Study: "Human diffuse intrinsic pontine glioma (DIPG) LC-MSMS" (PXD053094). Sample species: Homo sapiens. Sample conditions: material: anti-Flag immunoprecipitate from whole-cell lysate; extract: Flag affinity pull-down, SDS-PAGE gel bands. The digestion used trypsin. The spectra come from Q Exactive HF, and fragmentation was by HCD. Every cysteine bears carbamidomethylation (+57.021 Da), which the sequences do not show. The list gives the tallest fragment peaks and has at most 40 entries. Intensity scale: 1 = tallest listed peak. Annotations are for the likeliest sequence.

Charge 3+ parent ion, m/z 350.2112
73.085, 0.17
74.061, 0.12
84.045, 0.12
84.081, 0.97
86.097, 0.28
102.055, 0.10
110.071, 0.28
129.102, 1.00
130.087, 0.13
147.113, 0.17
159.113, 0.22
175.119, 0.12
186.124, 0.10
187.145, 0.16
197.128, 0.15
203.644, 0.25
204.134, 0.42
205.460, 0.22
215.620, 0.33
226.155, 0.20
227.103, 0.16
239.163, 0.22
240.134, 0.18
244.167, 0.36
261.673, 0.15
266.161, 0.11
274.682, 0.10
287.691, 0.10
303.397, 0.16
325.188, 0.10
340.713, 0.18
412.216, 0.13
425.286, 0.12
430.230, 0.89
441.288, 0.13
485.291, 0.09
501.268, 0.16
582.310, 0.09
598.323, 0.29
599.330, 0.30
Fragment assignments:
74.061	y1^2+
84.045	immonium E-H2O
84.081	immonium K-NH3
102.055	immonium E
129.102	b2^2+
130.087	y1-NH3
147.113	y1
186.124	y2-H2O
204.134	y2
215.620	y4^2+
226.155	b4^2+
227.103	PE internal
274.682	b5^2+
412.216	y4-H2O
430.230	y4
501.268	y5
598.323	y6
Interpretation: KKPPPAPEGK [very strong, 99%]
Elemental formula: C48H81N13O13
Mass error: +3.9 ppm
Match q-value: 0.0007
Organism: Homo sapiens
Measured neutral mass: 1047.612 Da
Stretches of unproven order: P7-E8